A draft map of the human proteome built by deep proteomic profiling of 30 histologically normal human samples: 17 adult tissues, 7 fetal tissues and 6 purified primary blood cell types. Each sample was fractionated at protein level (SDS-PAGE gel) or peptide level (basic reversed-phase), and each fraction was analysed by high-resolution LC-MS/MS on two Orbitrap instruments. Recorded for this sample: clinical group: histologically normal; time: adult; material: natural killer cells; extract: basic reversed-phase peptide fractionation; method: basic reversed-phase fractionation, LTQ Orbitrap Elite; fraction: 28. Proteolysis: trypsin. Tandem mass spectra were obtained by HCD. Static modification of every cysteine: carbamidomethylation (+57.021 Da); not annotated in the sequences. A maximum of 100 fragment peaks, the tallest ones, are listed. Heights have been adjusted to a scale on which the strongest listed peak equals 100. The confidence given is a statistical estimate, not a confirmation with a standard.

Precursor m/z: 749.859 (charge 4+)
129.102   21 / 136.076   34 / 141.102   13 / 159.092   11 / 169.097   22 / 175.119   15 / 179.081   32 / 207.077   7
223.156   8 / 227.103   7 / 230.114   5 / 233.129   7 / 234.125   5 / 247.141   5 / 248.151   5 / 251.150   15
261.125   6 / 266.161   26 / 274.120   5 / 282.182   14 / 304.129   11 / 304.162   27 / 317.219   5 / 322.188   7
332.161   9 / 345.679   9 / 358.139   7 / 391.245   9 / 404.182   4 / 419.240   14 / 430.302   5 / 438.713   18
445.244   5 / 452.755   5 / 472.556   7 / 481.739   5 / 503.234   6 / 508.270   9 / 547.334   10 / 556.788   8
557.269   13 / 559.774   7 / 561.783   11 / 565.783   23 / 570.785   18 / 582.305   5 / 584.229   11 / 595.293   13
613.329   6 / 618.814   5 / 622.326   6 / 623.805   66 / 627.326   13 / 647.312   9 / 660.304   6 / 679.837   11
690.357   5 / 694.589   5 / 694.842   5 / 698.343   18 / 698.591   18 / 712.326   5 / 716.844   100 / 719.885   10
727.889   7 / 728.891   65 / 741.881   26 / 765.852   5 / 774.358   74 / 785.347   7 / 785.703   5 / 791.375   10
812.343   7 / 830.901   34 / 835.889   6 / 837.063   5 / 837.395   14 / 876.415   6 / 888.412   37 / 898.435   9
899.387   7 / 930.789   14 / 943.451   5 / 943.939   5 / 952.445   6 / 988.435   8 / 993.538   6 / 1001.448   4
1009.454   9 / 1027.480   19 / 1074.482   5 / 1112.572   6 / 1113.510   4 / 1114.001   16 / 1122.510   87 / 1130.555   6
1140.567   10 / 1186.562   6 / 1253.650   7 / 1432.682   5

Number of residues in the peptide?
Its length is 25 residues.

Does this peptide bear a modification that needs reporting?
The answer is yes: carbamylation on the N-terminus.

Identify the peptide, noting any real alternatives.
* [+43.0058]-YPALHKPENQDIDWGALEGETREER, high

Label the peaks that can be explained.
ion	m/z
y12++	716.844
y19++	1122.510
y13++	774.358
y11++	623.805
y15++	888.412
immonium Y	136.076
y14++	830.901
a1	179.081
y2	304.162
int HK	266.161
int PA	169.097
y24++++ M+1	698.591
y7++	438.713
y24++++	698.343
y19-NH3++	1114.001
y1	175.119
int LH	251.150
int PALH	419.240
y21+++ M+1	837.395
int PAL	282.182
y24+++	930.789
y10++	595.293
int PA-CO	141.102
int PENQD	584.229
immonium W	159.092
b2	304.129
y20+++	791.375
int PALHK	547.334
y17++	1009.454
y5++	345.679
y8-NH3	988.435
int LH-CO	223.156
int ALH	322.188
y9++	559.774
int PE	227.103
b1	207.077
y8++	503.234
y20++	1186.562
y16++	952.445
y7	876.415
b11-NH3++	660.304
y12	1432.682
y5	690.357
b8-NH3++	481.739
y16-NH3++	943.939
y21+++	837.063
y13-NH3++	765.852
y19-H2O++	1113.510